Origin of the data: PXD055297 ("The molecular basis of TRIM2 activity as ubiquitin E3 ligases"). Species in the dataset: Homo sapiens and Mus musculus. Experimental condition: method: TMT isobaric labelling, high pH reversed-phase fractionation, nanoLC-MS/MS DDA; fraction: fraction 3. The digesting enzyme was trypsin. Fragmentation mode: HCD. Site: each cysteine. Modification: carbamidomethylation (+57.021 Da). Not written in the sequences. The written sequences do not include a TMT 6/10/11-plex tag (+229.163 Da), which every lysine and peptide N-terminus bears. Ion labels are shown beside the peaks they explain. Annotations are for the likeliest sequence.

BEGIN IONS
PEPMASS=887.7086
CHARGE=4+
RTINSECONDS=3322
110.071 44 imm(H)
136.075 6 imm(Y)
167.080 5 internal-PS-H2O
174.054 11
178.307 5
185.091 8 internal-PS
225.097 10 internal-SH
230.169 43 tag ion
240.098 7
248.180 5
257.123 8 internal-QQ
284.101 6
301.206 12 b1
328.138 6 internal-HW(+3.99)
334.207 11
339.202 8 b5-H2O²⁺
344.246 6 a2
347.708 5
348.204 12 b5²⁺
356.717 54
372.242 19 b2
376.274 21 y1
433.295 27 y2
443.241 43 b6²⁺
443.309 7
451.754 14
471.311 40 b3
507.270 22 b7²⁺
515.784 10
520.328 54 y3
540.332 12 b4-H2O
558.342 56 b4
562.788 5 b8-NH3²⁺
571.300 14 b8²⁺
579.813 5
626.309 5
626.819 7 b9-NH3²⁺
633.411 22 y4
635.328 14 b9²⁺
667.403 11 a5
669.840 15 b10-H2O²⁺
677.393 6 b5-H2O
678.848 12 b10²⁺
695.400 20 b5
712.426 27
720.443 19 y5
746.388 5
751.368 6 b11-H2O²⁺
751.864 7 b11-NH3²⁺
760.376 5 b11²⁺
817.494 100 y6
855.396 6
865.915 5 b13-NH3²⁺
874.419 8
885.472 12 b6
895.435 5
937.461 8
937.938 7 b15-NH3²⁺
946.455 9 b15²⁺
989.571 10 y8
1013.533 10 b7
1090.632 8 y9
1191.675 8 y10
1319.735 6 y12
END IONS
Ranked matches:
  AAVSHW(+3.99)QQQSYLDSGIHSGATTTAPSLSGK [high]
Mods: oxidation to kynurenine on W6; Formula: C148[13C]8H245N41[15N]2O51; Calculated monoisotopic mass: 3546.8109 Da; Mass error: -1.6 ppm; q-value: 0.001